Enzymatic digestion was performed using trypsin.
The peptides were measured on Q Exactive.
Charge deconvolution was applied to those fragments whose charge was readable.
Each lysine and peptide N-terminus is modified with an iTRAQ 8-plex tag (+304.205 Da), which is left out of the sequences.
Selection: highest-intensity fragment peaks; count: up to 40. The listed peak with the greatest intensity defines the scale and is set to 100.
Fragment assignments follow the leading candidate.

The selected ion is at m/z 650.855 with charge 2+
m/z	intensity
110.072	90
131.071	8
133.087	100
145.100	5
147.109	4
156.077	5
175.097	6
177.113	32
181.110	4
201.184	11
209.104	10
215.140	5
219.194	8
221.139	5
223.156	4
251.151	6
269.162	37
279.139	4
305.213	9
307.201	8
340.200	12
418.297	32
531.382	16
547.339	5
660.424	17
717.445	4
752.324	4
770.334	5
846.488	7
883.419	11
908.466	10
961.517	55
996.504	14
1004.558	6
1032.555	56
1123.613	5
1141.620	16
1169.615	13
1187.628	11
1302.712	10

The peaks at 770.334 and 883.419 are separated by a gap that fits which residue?
Measured gap 113.085 versus residue mass 113.084: a match to leucine or isoleucine (L/I).

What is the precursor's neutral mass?
In daltons, 1299.695, from (m/z − 1.00728) × 2.

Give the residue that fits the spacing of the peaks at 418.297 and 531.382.
A residue mass of 113.084, that of leucine or isoleucine (L/I), matches the observed gap of 113.085.

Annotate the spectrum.
imm(H) 110.07; internal AH-CO 181.11; internal AH 209.10; y2-H2O 251.15; y2 269.16; whole tag 305.21; y3 340.20; b1 418.30; b2 531.38; b3 660.42; b4 717.45; y7-H2O 752.32; y7 770.33; b5 846.49; y8 883.42; b6 961.52; a7 1004.56; b7 1032.56; a8 1141.62; b8 1169.62

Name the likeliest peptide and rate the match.
LLEGEDAHL (almost certain)

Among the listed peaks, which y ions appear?
y2, y3, y7 and y8.

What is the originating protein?
Keratin, type I cytoskeletal 14 (KRT14, P02533), residues 418 to 426 (shared; other genes: 2).